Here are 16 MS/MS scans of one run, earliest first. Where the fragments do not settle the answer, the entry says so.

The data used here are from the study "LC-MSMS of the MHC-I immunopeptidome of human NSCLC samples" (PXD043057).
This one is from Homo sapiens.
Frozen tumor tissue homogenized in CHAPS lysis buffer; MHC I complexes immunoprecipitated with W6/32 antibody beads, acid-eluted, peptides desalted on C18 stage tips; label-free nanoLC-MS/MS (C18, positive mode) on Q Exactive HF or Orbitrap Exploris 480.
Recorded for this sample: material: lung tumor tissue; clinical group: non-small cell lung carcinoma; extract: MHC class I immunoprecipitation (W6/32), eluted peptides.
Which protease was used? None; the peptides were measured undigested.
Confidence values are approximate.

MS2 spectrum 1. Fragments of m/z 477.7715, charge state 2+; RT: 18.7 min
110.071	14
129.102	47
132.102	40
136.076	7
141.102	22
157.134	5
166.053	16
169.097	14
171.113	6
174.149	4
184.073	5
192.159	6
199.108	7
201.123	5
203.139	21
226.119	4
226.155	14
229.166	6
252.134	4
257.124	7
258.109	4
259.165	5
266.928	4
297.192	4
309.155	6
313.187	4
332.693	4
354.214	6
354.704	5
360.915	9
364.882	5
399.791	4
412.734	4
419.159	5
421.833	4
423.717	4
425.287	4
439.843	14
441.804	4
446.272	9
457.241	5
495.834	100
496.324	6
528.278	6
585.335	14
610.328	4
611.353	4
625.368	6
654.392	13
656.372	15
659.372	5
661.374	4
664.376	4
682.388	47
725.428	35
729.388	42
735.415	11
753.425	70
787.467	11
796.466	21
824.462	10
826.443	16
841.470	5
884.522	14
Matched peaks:
729.388 y7
132.102 y1
203.139 y2
826.443 y8
226.155 b2
446.272 y4
Interpretation: KPPADSRAL 99%
Monoisotopic mass: 953.5294 Da
Intensity explained: 17%
Neutral mass: 953.528 Da
Probable co-eluting peptide: APKKAEGAAL [z=2] - b2 169.097, b3 297.192, b4 425.287, b5 496.324, b6 625.368, y7 659.372, b7 682.388, b8 753.425, y8 787.467, b9 824.462, y9 884.522

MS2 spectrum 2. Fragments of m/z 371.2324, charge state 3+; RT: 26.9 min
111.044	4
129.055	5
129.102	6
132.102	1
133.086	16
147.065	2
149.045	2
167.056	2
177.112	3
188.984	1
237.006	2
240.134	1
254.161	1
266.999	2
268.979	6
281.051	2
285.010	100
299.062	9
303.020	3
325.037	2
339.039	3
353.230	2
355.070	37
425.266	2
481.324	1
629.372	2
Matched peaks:
353.230 b3
132.102 y1
481.324 b4
254.161 b2
Interpretation: RPVKIEKEL 90%
Monoisotopic mass: 1110.6761 Da
Intensity explained: 2%
Neutral mass: 1110.675 Da

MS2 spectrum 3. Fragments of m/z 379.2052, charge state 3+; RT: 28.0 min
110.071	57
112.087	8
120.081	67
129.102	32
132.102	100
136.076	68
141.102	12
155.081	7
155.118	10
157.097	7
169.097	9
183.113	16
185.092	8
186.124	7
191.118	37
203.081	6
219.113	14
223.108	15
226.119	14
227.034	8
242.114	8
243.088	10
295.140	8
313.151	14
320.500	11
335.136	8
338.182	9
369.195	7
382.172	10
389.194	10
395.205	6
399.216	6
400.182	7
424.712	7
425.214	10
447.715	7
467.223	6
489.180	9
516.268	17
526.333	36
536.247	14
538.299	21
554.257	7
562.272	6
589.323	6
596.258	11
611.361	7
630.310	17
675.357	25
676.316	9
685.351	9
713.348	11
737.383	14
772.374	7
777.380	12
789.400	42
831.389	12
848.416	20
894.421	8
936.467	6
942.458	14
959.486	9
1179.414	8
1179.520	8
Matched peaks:
132.102 y1
136.076 Y immonium
120.081 F immonium
110.071 H immonium
789.400 y6
191.118 int. AF-CO
675.357 y5
538.299 y4
183.113 b2-NH3
219.113 int. AF
737.383 b6-NH3
338.182 y5 2+
112.087 R-NH3 immonium
772.374 y6-NH3
369.195 b6-NH3 2+
936.467 y7
395.205 y6 2+
Interpretation: KAFNHRSYL 99%
Monoisotopic mass: 1134.5934 Da
Intensity explained: 50%
Neutral mass: 1134.594 Da

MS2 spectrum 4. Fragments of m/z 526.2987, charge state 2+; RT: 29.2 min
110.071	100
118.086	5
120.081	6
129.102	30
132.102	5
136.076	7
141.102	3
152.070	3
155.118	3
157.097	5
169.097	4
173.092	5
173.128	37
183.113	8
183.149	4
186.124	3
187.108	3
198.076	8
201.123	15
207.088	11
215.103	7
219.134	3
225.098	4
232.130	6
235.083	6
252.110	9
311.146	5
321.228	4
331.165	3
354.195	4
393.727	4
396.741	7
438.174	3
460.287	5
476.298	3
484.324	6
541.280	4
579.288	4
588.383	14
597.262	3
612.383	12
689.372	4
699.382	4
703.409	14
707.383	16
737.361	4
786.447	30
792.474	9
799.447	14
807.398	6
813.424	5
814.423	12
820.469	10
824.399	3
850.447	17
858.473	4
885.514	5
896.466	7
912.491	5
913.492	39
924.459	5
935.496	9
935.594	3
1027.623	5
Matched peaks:
110.071 H immonium
707.383 b7
820.469 b8
792.474 a8
215.103 y2-NH3
232.130 y2
118.086 y1
689.372 b7-H2O
579.288 int. PLHSSG
321.228 b3-H2O
354.195 b7 2+
476.298 b4
Interpretation: KPLHSSGINV 90%
Monoisotopic mass: 1050.5822 Da
Intensity explained: 28%
Neutral mass: 1050.583 Da
Probable co-eluting peptide: HNADQPLRV [z=2] - b2 252.110, b4 438.174, y4 484.324, y5 612.383, y8 912.491

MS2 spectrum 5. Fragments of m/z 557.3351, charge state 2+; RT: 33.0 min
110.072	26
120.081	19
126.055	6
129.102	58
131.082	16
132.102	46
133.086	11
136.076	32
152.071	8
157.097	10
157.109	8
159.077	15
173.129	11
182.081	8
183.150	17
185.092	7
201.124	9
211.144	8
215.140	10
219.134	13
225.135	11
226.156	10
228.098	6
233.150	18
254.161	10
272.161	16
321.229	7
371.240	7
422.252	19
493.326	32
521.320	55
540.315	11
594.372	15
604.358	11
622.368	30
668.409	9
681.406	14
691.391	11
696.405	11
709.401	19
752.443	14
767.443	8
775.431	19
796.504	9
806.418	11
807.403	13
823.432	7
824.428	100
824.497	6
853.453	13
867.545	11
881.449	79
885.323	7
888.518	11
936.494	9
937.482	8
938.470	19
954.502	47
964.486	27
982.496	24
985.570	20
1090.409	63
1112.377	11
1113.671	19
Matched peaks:
132.102 y1
985.570 y11
775.431 y9
1113.671 precursor
272.161 y3-H2O
219.134 y2
888.518 y10
540.315 b6
226.156 b2
668.409 b7
796.504 a9
201.124 y2-H2O
321.229 b3-H2O
824.497 b9
Interpretation: KPLSGGKGVASL 90%
Monoisotopic mass: 1112.6554 Da
Intensity explained: 17%
Neutral mass: 1112.656 Da

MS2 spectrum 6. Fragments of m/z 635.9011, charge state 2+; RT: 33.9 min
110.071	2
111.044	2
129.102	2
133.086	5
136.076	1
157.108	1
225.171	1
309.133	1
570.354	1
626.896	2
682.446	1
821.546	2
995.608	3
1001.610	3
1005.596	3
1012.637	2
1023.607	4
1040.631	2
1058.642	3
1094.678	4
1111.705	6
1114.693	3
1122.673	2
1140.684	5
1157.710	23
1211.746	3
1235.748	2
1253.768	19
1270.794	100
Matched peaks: nothing assigned
Interpretation: none found
Neutral mass: 1269.788 Da

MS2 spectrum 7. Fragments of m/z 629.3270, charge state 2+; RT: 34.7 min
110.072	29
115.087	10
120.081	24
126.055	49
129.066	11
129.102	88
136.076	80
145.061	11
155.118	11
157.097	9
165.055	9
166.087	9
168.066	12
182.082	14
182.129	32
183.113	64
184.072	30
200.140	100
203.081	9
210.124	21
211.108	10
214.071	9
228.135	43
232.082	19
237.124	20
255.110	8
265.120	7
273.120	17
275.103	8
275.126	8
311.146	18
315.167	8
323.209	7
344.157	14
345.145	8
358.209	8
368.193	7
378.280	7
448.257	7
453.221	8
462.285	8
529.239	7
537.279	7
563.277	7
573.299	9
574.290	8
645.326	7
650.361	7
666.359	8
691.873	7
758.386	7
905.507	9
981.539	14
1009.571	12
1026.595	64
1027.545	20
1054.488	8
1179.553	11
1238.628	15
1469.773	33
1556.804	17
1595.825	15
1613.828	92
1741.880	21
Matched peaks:
200.140 a2
136.076 Y immonium
228.135 b2
210.124 b2-H2O
273.120 int. NSA
344.157 int. NSAA
182.082 y1
211.108 b2-NH3
345.145 y2
315.167 int. INS
666.359 b7-H2O
255.110 int. NSA-H2O
358.209 int. SAAK
574.290 y4
323.209 b3-H2O
645.326 y5
448.257 b9-H2O 2+
Interpretation: QVINSAAKTYY 99%
Monoisotopic mass: 1256.6401 Da
Intensity explained: 29%
Neutral mass: 1256.639 Da

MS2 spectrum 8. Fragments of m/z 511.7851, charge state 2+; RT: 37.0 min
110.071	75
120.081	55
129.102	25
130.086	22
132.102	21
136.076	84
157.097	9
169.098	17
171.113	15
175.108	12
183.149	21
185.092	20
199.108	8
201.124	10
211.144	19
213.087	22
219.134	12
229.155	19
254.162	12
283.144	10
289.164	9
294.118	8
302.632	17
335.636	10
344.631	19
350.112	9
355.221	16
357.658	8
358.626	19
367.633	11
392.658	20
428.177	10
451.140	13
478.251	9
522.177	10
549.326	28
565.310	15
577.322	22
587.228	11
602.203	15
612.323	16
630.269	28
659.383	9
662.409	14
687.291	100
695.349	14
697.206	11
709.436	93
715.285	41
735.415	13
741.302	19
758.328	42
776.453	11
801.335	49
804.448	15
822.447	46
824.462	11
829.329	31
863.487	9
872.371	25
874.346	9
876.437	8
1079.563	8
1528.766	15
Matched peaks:
709.436 y6
132.102 y1
211.144 y2-H2O
229.155 y2
355.221 y6 2+
171.113 a2
695.349 b6
824.462 y7
199.108 b2
Interpretation: TPDPQRVPL 90%
Monoisotopic mass: 1021.5556 Da
Intensity explained: 15%
Neutral mass: 1021.556 Da

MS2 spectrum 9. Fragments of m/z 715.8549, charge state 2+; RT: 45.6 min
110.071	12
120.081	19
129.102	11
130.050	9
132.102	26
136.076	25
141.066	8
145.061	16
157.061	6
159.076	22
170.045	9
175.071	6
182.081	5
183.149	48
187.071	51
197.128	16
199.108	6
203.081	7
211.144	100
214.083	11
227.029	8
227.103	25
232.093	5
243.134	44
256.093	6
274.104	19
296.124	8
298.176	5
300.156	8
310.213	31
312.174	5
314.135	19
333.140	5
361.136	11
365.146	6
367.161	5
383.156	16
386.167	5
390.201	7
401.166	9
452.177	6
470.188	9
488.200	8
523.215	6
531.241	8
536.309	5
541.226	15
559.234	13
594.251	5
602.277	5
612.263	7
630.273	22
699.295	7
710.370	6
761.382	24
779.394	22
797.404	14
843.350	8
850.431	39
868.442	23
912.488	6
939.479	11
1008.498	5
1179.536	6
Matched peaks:
211.144 b2
187.071 int. GE
183.149 a2
243.134 y2-H2O
850.431 b9-H2O
310.213 b3
132.102 y1
227.103 int. PE
868.442 b9
779.394 b8-H2O
159.076 int. SA
314.135 int. PES
274.104 int. SGE
145.061 int. SG
197.128 int. VP
797.404 b8
559.234 int. PESSSA
214.083 int. SSG-H2O
939.479 b10
361.136 int. SSGE
401.166 int. PESS
300.156 y3-H2O
141.066 int. SA-H2O
296.124 int. PES-H2O
488.200 int. PESSS
710.370 b7
157.061 int. SS-H2O
199.108 int. PE-CO
175.071 int. SS
256.093 int. SGE-H2O
232.093 int. SSG
333.140 int. SSSA
1008.498 b11-H2O
536.309 b5
Interpretation: PLVPESSSAASSGEL 99%
Monoisotopic mass: 1429.6937 Da
Intensity explained: 69%
Neutral mass: 1429.695 Da

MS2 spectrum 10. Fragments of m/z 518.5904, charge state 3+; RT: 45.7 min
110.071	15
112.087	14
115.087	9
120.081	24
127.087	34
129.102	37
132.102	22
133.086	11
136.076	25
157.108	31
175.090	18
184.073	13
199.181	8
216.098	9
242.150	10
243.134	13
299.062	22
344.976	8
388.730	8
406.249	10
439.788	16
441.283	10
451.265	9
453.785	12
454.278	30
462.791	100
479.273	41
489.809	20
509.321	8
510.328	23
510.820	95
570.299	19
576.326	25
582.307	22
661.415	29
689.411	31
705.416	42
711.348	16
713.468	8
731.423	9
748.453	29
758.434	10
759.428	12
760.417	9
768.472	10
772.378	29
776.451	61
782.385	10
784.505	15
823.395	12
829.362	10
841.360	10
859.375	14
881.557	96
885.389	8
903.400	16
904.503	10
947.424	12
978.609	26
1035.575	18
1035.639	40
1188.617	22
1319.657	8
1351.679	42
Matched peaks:
1351.679 y11
772.378 b7
136.076 Y immonium
582.307 y4
175.090 a2
711.348 y5
112.087 R-NH3 immonium
782.385 y6
451.265 y3
Interpretation: AMIRGQDAEMLRY 90%
Monoisotopic mass: 1552.7490 Da
Intensity explained: 13%
Neutral mass: 1552.749 Da
Probable co-eluting peptide: RPAALRGALL [z=2] - y1 132.102, b5 509.321, y7 713.468, y8 784.505, y9 881.557

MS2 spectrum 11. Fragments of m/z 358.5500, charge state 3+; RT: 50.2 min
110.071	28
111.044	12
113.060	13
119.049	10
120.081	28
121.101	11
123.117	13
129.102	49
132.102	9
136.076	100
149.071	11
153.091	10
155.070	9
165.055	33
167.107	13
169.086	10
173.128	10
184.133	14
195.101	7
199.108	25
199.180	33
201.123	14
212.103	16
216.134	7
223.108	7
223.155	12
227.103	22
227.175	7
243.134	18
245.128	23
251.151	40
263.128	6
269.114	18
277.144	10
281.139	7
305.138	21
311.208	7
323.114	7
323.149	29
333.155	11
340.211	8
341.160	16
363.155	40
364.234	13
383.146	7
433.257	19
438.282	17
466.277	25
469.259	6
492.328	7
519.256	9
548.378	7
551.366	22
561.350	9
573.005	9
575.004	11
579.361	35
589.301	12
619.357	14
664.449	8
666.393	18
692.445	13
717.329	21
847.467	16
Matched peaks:
136.076 Y immonium
199.180 a2
110.071 H immonium
466.277 int. SKLH
269.114 y2
847.467 y7
364.234 int. LHL
692.445 b6
519.256 y4
664.449 a6
492.328 int. KLHL
227.175 b2
Interpretation: LLSKLHLSY 98%
Monoisotopic mass: 1072.6281 Da
Intensity explained: 25%
Neutral mass: 1072.628 Da

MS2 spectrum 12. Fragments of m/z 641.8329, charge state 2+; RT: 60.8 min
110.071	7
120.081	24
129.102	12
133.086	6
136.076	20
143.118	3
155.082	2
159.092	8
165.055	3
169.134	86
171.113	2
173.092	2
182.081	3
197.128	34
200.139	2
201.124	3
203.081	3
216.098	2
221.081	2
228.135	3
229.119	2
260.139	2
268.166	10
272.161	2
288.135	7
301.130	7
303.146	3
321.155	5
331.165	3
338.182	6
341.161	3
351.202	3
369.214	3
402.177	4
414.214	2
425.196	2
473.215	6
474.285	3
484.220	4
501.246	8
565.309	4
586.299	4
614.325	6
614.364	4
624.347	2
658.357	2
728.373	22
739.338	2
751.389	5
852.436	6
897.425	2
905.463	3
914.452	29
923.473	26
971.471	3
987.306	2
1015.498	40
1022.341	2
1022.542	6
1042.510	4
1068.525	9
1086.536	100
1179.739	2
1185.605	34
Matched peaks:
1086.536 y8
169.134 a2
1015.498 y7
197.128 b2
1185.605 y9
914.452 y6
728.373 y5
136.076 Y immonium
268.166 b3
1068.525 y8-H2O
159.092 W immonium
501.246 y3
301.130 int. WN
288.135 int. TW
614.325 y4
338.182 y2
473.215 int. ATWN
321.155 y2-NH3
402.177 int. TWN
484.220 y3-NH3
228.135 int. NI
351.202 b4-H2O
182.081 y1
369.214 b4
143.118 int. VA-CO
414.214 int. WNI
200.139 int. NI-CO
171.113 int. VA
260.139 int. TW-CO
272.161 int. VAT
155.082 int. AT-H2O
897.425 y6-NH3
173.092 int. AT
Interpretation: PVATWNIYRY 99%
Monoisotopic mass: 1281.6506 Da
Intensity explained: 76%
Neutral mass: 1281.651 Da

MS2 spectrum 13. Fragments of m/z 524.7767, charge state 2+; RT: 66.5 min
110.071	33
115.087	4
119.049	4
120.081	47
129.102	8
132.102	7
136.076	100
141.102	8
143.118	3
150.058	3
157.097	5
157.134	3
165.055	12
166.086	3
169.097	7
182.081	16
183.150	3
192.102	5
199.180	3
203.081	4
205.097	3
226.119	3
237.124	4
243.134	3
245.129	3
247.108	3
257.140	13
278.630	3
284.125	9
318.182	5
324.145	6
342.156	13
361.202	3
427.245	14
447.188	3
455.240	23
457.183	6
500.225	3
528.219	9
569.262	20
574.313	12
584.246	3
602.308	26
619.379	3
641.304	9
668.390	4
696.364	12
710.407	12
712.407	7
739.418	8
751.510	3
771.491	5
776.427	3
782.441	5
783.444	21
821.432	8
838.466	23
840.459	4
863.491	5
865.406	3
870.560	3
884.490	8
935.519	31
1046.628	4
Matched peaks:
136.076 Y immonium
120.081 F immonium
110.071 H immonium
182.081 y1
342.156 b3
528.219 b5
641.304 b6
324.145 b3-H2O
457.183 b4
205.097 b2
500.225 a5
Interpretation: GFHDAILLY 99%
Monoisotopic mass: 1047.5389 Da
Intensity explained: 38%
Neutral mass: 1047.539 Da

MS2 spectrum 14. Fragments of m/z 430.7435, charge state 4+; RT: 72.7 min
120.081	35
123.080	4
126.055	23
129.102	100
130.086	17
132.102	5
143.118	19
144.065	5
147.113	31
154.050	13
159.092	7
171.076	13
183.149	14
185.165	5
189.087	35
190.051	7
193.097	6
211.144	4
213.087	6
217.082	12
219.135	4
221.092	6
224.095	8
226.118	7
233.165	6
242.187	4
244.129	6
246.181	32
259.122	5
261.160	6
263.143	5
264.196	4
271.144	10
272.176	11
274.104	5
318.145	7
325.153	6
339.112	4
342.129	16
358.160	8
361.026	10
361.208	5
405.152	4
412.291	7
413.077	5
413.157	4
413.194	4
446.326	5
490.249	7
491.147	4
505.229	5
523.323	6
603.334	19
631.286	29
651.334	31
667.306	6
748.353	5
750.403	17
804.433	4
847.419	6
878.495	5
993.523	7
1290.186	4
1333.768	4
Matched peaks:
129.102 y1-H2O
189.087 a2
120.081 F immonium
246.181 y2
147.113 y1
603.334 y5
750.403 y6
130.086 y1-NH3
217.082 b2
358.160 int. LED
412.291 int. GLKL
490.249 y4
993.523 y8
505.229 int. FLED
274.104 b3
361.208 y3
878.495 y7
1333.768 y11
Interpretation: SEGLKLVDKFLEDVK 99%
Monoisotopic mass: 1718.9455 Da
Intensity explained: 49%
Neutral mass: 1718.945 Da

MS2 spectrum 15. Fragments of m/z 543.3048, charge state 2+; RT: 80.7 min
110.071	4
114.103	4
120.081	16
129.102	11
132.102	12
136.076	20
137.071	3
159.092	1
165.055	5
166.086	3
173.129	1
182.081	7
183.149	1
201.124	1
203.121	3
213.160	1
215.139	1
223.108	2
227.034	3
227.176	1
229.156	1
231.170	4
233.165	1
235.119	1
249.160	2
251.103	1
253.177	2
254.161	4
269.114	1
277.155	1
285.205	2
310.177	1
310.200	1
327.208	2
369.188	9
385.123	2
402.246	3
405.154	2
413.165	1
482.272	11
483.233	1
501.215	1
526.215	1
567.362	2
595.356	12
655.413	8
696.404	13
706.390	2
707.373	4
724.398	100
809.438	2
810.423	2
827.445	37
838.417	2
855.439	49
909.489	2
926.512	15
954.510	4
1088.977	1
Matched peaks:
724.398 b6
855.439 b7
827.445 a7
926.512 a8
696.404 a6
132.102 y1
595.356 b5
482.272 b4
369.188 b3
254.161 b2
954.510 b8
707.373 b6-NH3
231.170 y2
567.362 a5
706.390 b6-H2O
838.417 b7-NH3
227.176 int. LI
213.160 y2-H2O
Interpretation: RPDLIEMVL 99%
Monoisotopic mass: 1084.5951 Da
Intensity explained: 68%
Neutral mass: 1084.595 Da

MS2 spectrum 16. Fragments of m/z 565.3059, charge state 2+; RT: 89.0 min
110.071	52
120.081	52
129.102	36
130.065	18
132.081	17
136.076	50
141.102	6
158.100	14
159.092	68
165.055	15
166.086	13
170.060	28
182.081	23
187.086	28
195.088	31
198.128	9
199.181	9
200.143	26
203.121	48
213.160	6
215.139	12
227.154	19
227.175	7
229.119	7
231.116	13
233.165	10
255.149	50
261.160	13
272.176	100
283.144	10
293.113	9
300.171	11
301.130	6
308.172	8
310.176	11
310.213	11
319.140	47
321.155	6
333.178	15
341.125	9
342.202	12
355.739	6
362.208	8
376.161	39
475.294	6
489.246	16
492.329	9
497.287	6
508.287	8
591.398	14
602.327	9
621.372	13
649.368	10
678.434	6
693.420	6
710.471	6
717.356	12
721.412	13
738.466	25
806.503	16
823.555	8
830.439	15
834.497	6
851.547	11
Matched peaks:
272.176 a2
159.092 W immonium
110.071 H immonium
136.076 Y immonium
319.140 y2
376.161 y3
182.081 y1
489.246 y4
830.439 y7
342.202 int. ILD
717.356 y6
300.171 b2
602.327 y5
308.172 int. LGH
301.130 y2-H2O
Interpretation: WILDLLGHY 99%
Monoisotopic mass: 1128.5968 Da
Intensity explained: 39%
Neutral mass: 1128.597 Da